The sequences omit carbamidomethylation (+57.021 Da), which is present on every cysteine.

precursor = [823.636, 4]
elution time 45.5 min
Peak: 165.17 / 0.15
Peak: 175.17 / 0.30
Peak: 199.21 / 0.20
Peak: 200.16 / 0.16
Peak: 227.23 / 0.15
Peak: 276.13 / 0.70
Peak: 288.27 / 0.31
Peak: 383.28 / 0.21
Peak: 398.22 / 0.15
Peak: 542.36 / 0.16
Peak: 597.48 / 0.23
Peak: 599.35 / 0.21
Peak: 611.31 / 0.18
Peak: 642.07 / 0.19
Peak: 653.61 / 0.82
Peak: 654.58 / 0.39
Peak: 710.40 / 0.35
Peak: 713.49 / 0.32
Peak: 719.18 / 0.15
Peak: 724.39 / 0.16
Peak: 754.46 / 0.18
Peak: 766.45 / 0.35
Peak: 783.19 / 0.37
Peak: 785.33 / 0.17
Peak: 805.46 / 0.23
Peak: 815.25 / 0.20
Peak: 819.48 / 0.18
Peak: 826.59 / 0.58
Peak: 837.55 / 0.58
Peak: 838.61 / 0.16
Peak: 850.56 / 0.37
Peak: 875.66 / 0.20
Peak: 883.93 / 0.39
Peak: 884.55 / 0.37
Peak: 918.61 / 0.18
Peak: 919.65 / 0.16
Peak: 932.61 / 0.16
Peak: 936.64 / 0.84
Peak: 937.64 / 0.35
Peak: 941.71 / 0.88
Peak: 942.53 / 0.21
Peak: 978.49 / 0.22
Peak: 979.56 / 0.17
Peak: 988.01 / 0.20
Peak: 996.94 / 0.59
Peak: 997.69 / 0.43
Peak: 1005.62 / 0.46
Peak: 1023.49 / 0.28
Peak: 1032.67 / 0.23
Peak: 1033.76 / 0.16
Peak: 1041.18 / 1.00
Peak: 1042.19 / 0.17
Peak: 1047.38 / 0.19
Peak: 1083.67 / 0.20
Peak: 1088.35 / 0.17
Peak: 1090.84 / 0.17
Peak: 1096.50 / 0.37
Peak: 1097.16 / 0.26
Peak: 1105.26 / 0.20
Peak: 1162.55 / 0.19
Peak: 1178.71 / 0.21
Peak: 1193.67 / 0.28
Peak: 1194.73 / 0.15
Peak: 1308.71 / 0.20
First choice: LLGPQN(+0.98)AAAVFQAQDDSGAQDSQQHNSEHAR
Probability: 45%
Other contenders: LLGPQ(+0.98)NAAAVFQAQDDSGAQDSQQHNSEHAR (40%); LLGPQNAAAVFQAQDDSGAQDSQQHNSEHAR selected as M+1 (10%)
Species: Homo sapiens
Ion assignments, assuming the first:
y1: 175.17
y3: 383.28
y5: 599.35
y6: 713.49
y7: 850.56
y8: 978.49
y10: 1193.67
y11: 1308.71
y12^2+: 719.18
y14^2+: 783.19
y15^2+: 826.59
y16^2+: 883.93
y17^2+: 941.71
y18^2+: 1005.62
y19^2+: 1041.18
y20^2+: 1105.26
y21^2+: 1178.71
b2: 227.23
b8: 766.45
b9: 837.55
b10: 936.64
b11: 1083.67
b13^2+: 642.07
y17-H2O^2+: 932.61
b10-H2O: 918.61
a2: 199.21
y13^2+ or b15-H2O^2+: 754.46
b9 isotope: 838.61
b10 isotope: 937.64
y8 isotope: 979.56

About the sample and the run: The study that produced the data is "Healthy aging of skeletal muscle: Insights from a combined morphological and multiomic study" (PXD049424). The sample comes from Homo sapiens. Recorded for this sample: material: skeletal muscle biopsy; clinical group: healthy (no neuromuscular disorder); extract: whole tissue protein lysate, tryptic digest. The peptides come from proteins digested with trypsin. Mass spectrometer Orbitrap Fusion Lumos, fragmentation HCD. Fragments were measured at unit resolution, so match them within 0.5 m/z.